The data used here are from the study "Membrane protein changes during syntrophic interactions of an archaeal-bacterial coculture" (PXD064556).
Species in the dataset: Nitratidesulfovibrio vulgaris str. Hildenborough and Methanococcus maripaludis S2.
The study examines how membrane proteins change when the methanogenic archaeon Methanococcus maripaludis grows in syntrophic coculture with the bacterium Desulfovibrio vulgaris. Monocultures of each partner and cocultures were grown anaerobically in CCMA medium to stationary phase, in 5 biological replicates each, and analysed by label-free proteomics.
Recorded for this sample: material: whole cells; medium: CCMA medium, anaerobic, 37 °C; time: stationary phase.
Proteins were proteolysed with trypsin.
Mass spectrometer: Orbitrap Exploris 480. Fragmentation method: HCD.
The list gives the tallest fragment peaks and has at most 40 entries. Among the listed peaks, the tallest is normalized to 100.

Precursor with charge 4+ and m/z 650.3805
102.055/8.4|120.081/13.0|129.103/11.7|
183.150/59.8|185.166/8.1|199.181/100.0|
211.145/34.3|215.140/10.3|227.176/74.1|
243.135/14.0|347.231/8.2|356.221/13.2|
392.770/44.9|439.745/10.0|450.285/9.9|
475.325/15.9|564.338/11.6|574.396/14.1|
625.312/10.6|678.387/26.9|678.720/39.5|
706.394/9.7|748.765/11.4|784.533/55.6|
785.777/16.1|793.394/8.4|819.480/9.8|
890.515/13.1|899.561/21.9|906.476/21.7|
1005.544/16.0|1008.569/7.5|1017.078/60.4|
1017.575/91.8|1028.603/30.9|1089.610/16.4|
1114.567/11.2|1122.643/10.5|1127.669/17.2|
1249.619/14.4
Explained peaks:
| m/z | ion |
|---|---|
| 347.231 | y3 |
| 475.325 | y4 |
| 574.396 | y5 |
| 784.533 | y7 |
| 392.770 | y7²⁺ |
| 899.561 | y8 |
| 450.285 | y8²⁺ |
| 1028.603 | y9 |
| 1127.669 | y10 |
| 564.338 | y10²⁺ |
| 1017.078 | y18²⁺ |
| 678.387 | y18³⁺ |
| 227.176 | b2 |
| 356.221 | b3 |
| 129.103 | y1-H2O |
| 199.181 | a2 |
| 183.150 | internal PL-CO |
| 211.145 | internal PL |
| 215.140 | internal LE-CO |
| 243.135 | internal LE |
| 102.055 | immonium E |
| 120.081 | immonium F |
| 678.720 | y18³⁺ 13C |
| 1017.575 | y18²⁺ 13C |
What it could be:
  ILEPLPSFKFEGIVEDPLVKLSK, 0.90
Mods: none
Chemical formula: C124H200N26O34
Mass error: +8.0 ppm
Backbone bonds with an ion: 10 of 22
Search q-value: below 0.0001
Taxon: Methanococcus maripaludis
Order not shown by the fragments: P4-L5, P6-I13, P17-L18, L21-K23